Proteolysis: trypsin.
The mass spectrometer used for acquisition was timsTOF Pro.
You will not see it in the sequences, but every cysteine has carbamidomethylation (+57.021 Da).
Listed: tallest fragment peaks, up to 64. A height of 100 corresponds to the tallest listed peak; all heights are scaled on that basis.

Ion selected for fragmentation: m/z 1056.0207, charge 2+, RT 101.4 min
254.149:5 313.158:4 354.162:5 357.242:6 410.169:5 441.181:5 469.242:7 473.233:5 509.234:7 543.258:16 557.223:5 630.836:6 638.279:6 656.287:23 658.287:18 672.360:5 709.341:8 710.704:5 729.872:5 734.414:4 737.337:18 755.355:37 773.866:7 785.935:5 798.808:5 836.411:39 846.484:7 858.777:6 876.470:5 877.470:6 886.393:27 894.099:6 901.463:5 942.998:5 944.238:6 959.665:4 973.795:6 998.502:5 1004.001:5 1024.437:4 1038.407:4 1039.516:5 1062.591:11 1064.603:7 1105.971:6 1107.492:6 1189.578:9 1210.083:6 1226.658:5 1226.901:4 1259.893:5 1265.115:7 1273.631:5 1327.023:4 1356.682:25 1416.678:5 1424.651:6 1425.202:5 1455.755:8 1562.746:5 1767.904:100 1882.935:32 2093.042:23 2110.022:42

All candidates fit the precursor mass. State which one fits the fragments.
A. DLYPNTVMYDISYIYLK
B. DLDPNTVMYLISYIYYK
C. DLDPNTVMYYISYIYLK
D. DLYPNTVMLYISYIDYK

Best fit: B
Totals of matched b and y ions: 2 for A, 11 for B, 9 for C and 3 for D.

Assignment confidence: 99%
Labelled peaks: 473.233: y3, 836.411: y6, 1062.591: y8, 1356.682: y10, 1455.755: y11, 1767.904: y14, 1882.935: y15, 998.502: y16²⁺, 656.287: b6, 755.355: b7, 886.393: b8, 638.279: b6-H2O, 737.337: b7-H2O, 543.258: internal PNTVM